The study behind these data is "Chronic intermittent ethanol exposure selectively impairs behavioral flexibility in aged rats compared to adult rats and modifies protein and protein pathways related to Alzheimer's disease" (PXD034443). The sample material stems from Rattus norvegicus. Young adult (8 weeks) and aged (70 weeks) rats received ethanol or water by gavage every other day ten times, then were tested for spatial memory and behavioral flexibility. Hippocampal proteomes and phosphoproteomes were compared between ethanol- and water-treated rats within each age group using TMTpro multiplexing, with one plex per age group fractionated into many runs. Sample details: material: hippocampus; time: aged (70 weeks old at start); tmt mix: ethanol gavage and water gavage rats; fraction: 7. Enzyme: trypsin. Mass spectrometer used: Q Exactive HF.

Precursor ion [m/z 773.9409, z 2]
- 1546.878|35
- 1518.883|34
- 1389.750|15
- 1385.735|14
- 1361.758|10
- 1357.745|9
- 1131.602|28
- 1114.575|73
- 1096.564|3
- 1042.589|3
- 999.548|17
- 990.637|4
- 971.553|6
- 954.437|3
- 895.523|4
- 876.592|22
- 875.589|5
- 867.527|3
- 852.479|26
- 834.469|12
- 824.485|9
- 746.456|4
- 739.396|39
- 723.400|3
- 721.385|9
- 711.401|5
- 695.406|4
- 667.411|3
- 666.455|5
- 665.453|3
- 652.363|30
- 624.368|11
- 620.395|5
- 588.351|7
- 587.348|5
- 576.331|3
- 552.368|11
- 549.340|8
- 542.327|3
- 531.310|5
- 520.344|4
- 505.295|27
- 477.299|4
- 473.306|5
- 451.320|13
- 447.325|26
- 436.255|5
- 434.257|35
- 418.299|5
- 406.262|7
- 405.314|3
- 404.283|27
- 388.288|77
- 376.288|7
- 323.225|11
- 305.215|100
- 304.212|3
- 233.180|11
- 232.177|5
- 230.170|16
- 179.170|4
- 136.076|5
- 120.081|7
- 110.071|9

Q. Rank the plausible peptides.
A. (+304.21)-EAFSLFD(-18.01)K(+304.21) - 0.90

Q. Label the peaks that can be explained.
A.
mz,ion
120.081,Imm-F
305.215,whole tag
406.262,a1
434.257,b1
451.320,y1
477.299,a2
505.295,b2
531.310,y2-NH3
624.368,a3
652.363,b3
695.406,y3
711.401,a4
721.385,b4-H2O
739.396,b4
824.485,a5
834.469,b5-H2O
852.479,b5
895.523,y5
971.553,a6
999.548,b6
1042.589,y6
1096.564,b7
1546.878,prec

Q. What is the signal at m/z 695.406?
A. m/z 695.406 is y3: the last 3 residues (FDK), charge 1+.

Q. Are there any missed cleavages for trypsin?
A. None were missed.

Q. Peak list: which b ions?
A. b1, b2, b3, b4, b5, b6 and b7.

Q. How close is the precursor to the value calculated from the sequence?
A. The expected m/z is 773.9417, making the error -1.0 ppm.